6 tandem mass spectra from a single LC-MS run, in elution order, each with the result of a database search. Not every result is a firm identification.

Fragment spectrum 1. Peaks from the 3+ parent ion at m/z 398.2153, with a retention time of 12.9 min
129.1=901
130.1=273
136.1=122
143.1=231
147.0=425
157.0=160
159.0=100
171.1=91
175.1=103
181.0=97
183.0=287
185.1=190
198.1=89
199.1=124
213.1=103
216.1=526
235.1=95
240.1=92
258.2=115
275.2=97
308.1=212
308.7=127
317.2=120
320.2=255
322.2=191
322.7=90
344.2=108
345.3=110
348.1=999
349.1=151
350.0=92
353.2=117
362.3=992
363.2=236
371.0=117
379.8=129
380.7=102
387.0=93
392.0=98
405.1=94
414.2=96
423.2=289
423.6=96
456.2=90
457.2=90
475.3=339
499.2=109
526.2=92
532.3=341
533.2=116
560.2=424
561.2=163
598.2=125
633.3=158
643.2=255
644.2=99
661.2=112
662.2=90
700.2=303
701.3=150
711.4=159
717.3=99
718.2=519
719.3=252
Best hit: [Gln->pyro-Glu]-QVHPDTGISKK - high
Calculated mass: 1191.6248 Da
Precursor mass error: -0.6 ppm
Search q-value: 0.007
Precursor neutral mass: 1191.624 Da
Stretches of unproven order: Q1-H3, P4-D5
Peaks accounted for: y_1 (147.0), y_2 (275.2), y_3 (362.3), y_4 (475.3), y_5 (532.3), y_6 (633.3), y_6^2 (317.2), y_8^2 (423.2), b_3 (348.1), b_5 (560.2), b_6 (661.2), b_7 (718.2), y_1-H2O (129.1), y_3-H2O (344.2), y_4-H2O (457.2), b_7-H2O (700.2), a_2 (183.0), y_3 iso1 (363.2), y_5 iso1 (533.2), b_5 iso1 (561.2), b_7-H2O iso1 (701.3), b_7 iso1 (719.3)

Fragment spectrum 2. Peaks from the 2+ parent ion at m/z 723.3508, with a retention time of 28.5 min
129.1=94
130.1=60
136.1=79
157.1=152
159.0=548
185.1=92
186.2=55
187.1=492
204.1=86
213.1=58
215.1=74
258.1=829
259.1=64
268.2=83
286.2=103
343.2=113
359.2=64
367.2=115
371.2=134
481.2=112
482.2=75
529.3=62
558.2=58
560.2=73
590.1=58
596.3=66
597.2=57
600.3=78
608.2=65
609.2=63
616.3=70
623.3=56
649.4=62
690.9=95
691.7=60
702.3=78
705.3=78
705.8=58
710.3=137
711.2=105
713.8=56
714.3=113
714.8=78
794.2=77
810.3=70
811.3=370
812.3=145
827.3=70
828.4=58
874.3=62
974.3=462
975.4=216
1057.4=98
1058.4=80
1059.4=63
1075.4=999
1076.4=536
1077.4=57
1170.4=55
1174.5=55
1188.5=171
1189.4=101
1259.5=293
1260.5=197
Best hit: SVAITYTNNDYGK - high
Calculated mass: 1444.6834 Da
Precursor mass error: +2.5 ppm
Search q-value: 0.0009
Precursor neutral mass: 1444.687 Da
Stretches of unproven order: S1-V2, G12-K13
Peaks accounted for: y_2 (204.1), y_3 (367.2), y_4 (482.2), y_5 (596.3), y_6 (710.3), y_7 (811.3), y_8 (974.3), y_9 (1075.4), y_10 (1188.5), y_11 (1259.5), b_2 (187.1), b_3 (258.1), b_4 (371.2), y_1-H2O (129.1), y_7-NH3 (794.2), y_9-H2O (1057.4), y_10-H2O (1170.4), a_2 (159.0), a_4 (343.2), prec-H2O^2 (714.3), Y immonium (136.1), y_7 iso1 (812.3), y_8 iso1 (975.4), y_9 iso1 (1076.4), y_10 iso1 (1189.4), y_11 iso1 (1260.5)

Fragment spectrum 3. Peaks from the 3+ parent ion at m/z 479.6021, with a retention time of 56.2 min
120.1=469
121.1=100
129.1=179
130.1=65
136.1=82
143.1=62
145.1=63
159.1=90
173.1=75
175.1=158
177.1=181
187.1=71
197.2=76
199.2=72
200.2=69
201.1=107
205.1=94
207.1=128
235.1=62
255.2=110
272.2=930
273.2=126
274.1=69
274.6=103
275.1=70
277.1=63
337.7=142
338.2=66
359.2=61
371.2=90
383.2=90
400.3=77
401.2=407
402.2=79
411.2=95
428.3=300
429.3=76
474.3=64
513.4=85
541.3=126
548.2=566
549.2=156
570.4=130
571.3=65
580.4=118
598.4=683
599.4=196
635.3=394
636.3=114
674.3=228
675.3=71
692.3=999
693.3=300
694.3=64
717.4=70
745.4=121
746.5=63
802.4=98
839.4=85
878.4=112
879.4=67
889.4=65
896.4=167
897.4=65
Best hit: KVSLLGFGSFEPR - low or KVSILGFGSFEPR - low
The I/L forms fit the peaks equally well.
Precursor neutral mass: 1435.784 Da
Peaks accounted for, assuming the first: y_1 (175.1), y_2 (272.2), y_3 (401.2), y_3^2 (201.1), y_4 (548.2), y_4^2 (274.6), y_5 (635.3), y_6 (692.3), y_7 (839.4), y_8 (896.4), b_4 (428.3), b_5 (541.3), b_6 (598.4), b_7 (745.4), b_8 (802.4), b_9 (889.4), y_2-NH3 (255.2), y_3-H2O (383.2), y_6-H2O (674.3), y_6-H2O^2 (337.7), y_8-H2O (878.4), b_6-H2O (580.4), a_5 (513.4), y_7-H2O^2 or b_4-NH3 (411.2), F immonium (120.1), y_3 iso1 (402.2), b_4 iso1 (429.3), y_4 iso1 (549.2), b_6 iso1 (599.4), y_5 iso1 (636.3), y_6 iso1 (693.3), b_7 iso1 (746.5), y_8 iso1 (897.4)

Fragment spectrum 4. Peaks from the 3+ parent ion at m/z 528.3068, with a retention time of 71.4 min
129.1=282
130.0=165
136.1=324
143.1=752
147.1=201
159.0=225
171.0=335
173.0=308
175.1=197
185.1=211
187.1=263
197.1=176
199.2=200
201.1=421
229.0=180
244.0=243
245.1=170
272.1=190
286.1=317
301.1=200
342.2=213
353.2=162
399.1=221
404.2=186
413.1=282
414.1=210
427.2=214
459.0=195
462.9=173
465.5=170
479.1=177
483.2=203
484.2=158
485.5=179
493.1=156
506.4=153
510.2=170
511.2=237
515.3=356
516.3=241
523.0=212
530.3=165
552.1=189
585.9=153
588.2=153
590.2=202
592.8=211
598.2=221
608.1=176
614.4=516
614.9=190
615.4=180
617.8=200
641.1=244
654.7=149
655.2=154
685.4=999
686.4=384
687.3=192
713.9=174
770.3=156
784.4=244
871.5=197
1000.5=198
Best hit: GIDILAESVAVTLGPK - high
Calculated mass: 1581.8978 Da
Precursor mass error: +0.5 ppm
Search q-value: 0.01
Precursor neutral mass: 1581.899 Da
Stretches of unproven order: G1-I2, L5-A6, T12-L13
Peaks accounted for: y_1 (147.1), y_2 (244.0), y_3 (301.1), y_5 (515.3), y_6 (614.4), y_7 (685.4), y_8 (784.4), y_9 (871.5), y_10 (1000.5), y_12^2 (592.8), b_2 (171.0), b_3 (286.1), b_4 (399.1), b_10^2 (485.5), y_1-H2O (129.1), a_2 (143.1), y_7 iso1 (686.4)

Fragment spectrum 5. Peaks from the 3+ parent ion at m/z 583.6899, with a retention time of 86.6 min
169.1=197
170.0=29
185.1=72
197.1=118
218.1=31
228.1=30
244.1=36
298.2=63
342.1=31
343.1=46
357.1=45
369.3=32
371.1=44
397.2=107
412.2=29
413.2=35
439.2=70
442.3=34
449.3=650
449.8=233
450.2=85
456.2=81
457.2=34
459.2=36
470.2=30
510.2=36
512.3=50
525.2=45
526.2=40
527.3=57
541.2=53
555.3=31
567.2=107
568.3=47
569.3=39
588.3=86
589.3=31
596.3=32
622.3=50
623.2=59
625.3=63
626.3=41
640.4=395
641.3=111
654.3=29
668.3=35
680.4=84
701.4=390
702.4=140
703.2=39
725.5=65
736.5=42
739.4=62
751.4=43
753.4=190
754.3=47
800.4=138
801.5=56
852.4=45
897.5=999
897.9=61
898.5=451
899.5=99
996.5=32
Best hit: IALVQDLVPVLEQIAK - high
Calculated mass: 1748.0448 Da
Precursor mass error: +1.8 ppm
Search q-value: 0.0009
Precursor neutral mass: 1748.048 Da
Stretches of unproven order: I1-A2, Q13-I14, A15-K16
Peaks accounted for: y_2 (218.1), y_4 (459.2), y_5 (588.3), y_6 (701.4), y_7 (800.4), y_8 (897.5), y_8^2 (449.3), y_9 (996.5), y_10^2 (555.3), b_2 (185.1), b_3 (298.2), b_4 (397.2), b_5 (525.2), b_6 (640.4), b_7 (753.4), b_8 (852.4), b_6-H2O (622.3), y_5 iso1 (589.3), b_6 iso1 (641.3), y_6 iso1 (702.4), b_7 iso1 (754.3), y_7 iso1 (801.5)

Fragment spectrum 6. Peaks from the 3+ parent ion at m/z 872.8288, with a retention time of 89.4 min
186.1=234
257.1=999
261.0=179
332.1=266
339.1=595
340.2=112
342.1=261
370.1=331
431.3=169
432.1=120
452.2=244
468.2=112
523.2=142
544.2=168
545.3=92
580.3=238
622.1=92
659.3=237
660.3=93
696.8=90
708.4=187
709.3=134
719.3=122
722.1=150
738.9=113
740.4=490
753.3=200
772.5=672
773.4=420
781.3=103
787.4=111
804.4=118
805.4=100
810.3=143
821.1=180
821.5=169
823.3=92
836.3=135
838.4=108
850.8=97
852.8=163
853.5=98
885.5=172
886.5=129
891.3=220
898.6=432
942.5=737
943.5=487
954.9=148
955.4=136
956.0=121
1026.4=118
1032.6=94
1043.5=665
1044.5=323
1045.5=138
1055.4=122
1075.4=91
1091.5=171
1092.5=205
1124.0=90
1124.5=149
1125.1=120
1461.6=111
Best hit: ANALPIQLPIGAEGDLTGIIDLVANK - high
Calculated mass: 2615.4534 Da
Precursor mass error: +4.3 ppm
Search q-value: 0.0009
Precursor neutral mass: 2615.465 Da
Stretches of unproven order: A1-N2, P9-L16, N25-K26
Peaks accounted for: y_2 (261.0), y_3 (332.1), y_4 (431.3), y_5 (544.2), y_6 (659.3), y_7 (772.5), y_8 (885.5), y_9 (942.5), y_10 (1043.5), y_18^2 (898.6), y_19^2 (954.9), y_21^2 (1075.4), y_22^2 (1124.5), b_2 (186.1), b_3 (257.1), b_4 (370.1), b_6 (580.3), b_7 (708.4), b_8 (821.5), b_16^2 (787.4), b_17^2 (838.4), b_8-NH3 (804.4), b_15-H2O^2 (722.1), a_4 (342.1), y_6 iso1 (660.3), y_7 iso1 (773.4), y_9 iso1 (943.5), y_10 iso1 (1044.5)

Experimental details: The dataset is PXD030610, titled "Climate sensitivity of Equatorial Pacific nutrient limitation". Surface-seawater microbial communities were sampled at five major sites along a tropical Pacific transect running from iron-limited to nitrogen-limited waters, alongside nutrient-addition bioassays and fluorescence measurements. The metaproteomes, focused on Prochlorococcus nutrient-stress and photosystem proteins, were compared across the iron-to-nitrogen limitation transition. Conditions of this sample: organism: marine plankton community; material: filtered near-surface seawater particles. The proteins had been digested by trypsin. Fragmentation was carried out by HCD, with Orbitrap Fusion as the instrument. Fragment masses are of low resolution, good to about 0.5 m/z.